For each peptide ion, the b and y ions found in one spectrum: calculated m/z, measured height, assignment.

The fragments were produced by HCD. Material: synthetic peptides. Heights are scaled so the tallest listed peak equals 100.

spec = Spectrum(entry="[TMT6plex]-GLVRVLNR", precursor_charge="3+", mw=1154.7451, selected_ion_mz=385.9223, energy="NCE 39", MZ=np.array([175.119, 287.192, 289.162, 328.226, 329.211, 377.760, 378.746, 400.276, 402.246, 434.303, 435.288, 491.324, 499.344, 501.314]), intensity=np.array([60, 38, 22, 61, 3, 14, 9, 100, 52, 13, 6, 22, 29, 68]), assignment=["y1", "b1", "y2", "b4^2+", "y5^2+", "b5^2+", "y6^2+", "b2", "y3", "b6^2+", "y7^2+", "b7^2+", "b3", "y4"])

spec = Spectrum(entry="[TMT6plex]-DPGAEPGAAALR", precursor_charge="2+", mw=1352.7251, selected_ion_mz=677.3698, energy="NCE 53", MZ=np.array([175.119, 288.203, 345.197, 359.240, 430.277, 442.250, 499.271, 501.314, 558.336, 570.308, 655.389, 699.351, 853.425, 912.490, 1009.543]), intensity=np.array([81, 7, 100, 5, 4, 5, 25, 2, 3, 26, 16, 23, 4, 1, 3]), assignment=["y1", "y2", "b1", "y3", "y4", "b2", "b3", "y5", "y6", "b4", "y7", "b5", "b7", "y10", "y11"])

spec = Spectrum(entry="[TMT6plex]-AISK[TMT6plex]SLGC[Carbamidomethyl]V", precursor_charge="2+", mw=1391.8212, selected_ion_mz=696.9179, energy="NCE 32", MZ=np.array([278.117, 301.207, 414.291, 429.794, 473.310, 501.323, 529.852, 535.254, 546.818, 558.363, 638.378, 892.512, 979.544, 1092.628, 1115.719]), intensity=np.array([9, 55, 41, 30, 41, 12, 91, 4, 3, 48, 100, 11, 36, 34, 6]), assignment=["y2", "b1", "b2", "b4^2+", "b5^2+", "b3", "b6^2+", "y5", "y8^2+", "b7^2+", "b8^2+", "y6", "y7", "y8", "b7"])

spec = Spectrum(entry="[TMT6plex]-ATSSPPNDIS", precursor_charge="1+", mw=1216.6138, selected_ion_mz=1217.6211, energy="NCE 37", MZ=np.array([219.134, 301.207, 402.255, 489.287, 545.257, 576.319, 642.309, 673.372, 729.341, 884.468, 999.494, 1112.578]), intensity=np.array([1, 35, 37, 74, 17, 83, 100, 3, 2, 6, 44, 4]), assignment=["y2", "b1", "b2", "b3", "y5", "b4", "y6", "b5", "y7", "b7", "b8", "b9"])

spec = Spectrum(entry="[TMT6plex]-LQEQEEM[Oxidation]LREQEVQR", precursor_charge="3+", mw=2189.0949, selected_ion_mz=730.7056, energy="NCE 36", MZ=np.array([175.119, 303.178, 343.254, 402.246, 471.313, 472.749, 529.291, 531.289, 600.355, 602.809, 659.347, 667.330, 701.864, 728.414, 766.385, 788.390, 795.881, 857.457, 860.402, 894.935, 924.431, 944.491, 986.499, 1008.499, 1133.535]), intensity=np.array([62, 9, 29, 32, 27, 6, 13, 9, 35, 7, 23, 8, 4, 28, 3, 34, 4, 41, 3, 25, 6, 11, 100, 13, 4]), assignment=["y1", "y2", "b1", "y3", "b2", "y7^2+", "y8^2+", "y4", "b3", "y9^2+", "y5", "y10^2+", "b9^2+", "b4", "b10^2+", "y6", "y12^2+", "b5", "y13^2+", "b12^2+", "y14^2+", "y7", "b6", "b14^2+", "b7"])

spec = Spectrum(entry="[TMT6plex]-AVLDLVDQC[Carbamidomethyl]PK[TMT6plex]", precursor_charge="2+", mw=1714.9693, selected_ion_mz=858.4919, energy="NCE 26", MZ=np.array([301.207, 376.276, 400.276, 473.328, 513.360, 628.387, 633.359, 708.392, 741.471, 761.418, 840.539, 876.445, 955.566, 975.513, 1083.625, 1088.597, 1203.624, 1243.655, 1316.708, 1415.777]), intensity=np.array([32, 9, 45, 89, 33, 97, 31, 2, 37, 100, 46, 52, 94, 29, 21, 62, 25, 35, 30, 17]), assignment=["b1", "y1", "b2", "y2", "b3", "b4", "y3", "y10^2+", "b5", "y4", "b6", "y5", "b7", "y6", "b8", "y7", "y8", "b9", "y9", "y10"])

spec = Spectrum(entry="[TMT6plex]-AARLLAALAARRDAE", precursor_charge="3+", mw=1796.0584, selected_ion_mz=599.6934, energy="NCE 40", MZ=np.array([148.060, 219.098, 264.676, 301.207, 321.218, 372.244, 377.760, 394.704, 413.279, 448.798, 451.246, 490.226, 505.340, 528.346, 540.858, 576.377, 578.825, 635.367, 654.427, 717.364, 748.936, 788.401, 825.551, 896.588, 1043.559]), intensity=np.array([28, 11, 100, 35, 17, 28, 22, 7, 35, 56, 6, 48, 54, 17, 85, 41, 9, 20, 48, 6, 24, 7, 7, 9, 7]), assignment=["y1", "y2", "b3^2+", "b1", "b4^2+", "b2", "b5^2+", "y7^2+", "b6^2+", "b7^2+", "y8^2+", "y4", "b8^2+", "b3", "b9^2+", "b10^2+", "y11^2+", "y12^2+", "b11^2+", "y6", "y14^2+", "y7", "b6", "b7", "y10"])

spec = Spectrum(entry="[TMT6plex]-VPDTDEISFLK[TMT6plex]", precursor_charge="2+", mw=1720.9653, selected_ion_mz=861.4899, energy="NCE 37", MZ=np.array([329.239, 376.276, 426.291, 489.360, 541.318, 636.428, 642.366, 697.374, 723.460, 757.393, 836.544, 886.436, 965.587, 999.520, 1080.614, 1086.552, 1181.661, 1233.620, 1296.688, 1346.704, 1393.741]), intensity=np.array([100, 43, 1, 24, 24, 17, 2, 2, 35, 13, 11, 11, 12, 4, 3, 4, 10, 3, 2, 2, 29]), assignment=["b1", "y1", "b2", "y2", "b3", "y3", "b4", "y10^2+", "y4", "b5", "y5", "b6", "y6", "b7", "y7", "b8", "y8", "b9", "y9", "b10", "y10"])

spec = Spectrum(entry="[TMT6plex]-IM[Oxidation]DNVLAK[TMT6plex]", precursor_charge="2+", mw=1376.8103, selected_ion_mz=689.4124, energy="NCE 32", MZ=np.array([343.254, 376.276, 447.313, 490.290, 560.397, 605.317, 659.465, 719.360, 773.508, 818.428, 888.535, 931.512, 1002.549, 1035.571]), intensity=np.array([61, 53, 50, 11, 50, 51, 16, 11, 100, 24, 27, 21, 18, 29]), assignment=["b1", "y1", "y2", "b2", "y3", "b3", "y4", "b4", "y5", "b5", "y6", "b6", "b7", "y7"])

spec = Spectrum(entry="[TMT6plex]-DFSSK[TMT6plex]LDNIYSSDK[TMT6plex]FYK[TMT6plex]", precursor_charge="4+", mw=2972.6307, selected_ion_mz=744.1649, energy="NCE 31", MZ=np.array([345.197, 522.336, 626.353, 683.374, 748.414, 861.977, 965.994]), intensity=np.array([17, 100, 100, 17, 17, 33, 17]), assignment=["b1", "y4^2+", "b7^2+", "b8^2+", "y8^2+", "y10^2+", "b13^2+"])

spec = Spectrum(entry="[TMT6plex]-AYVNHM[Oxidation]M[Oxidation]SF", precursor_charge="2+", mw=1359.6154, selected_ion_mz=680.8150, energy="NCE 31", MZ=np.array([166.086, 253.118, 301.207, 400.154, 407.724, 464.271, 481.242, 547.189, 554.759, 563.339, 598.276, 677.382, 684.248, 814.441, 961.476]), intensity=np.array([2, 3, 7, 9, 78, 14, 73, 9, 30, 24, 19, 100, 9, 57, 8]), assignment=["y1", "y2", "b1", "y3", "b5^2+", "b2", "b6^2+", "y4", "b7^2+", "b3", "b8^2+", "b4", "y5", "b5", "b6"])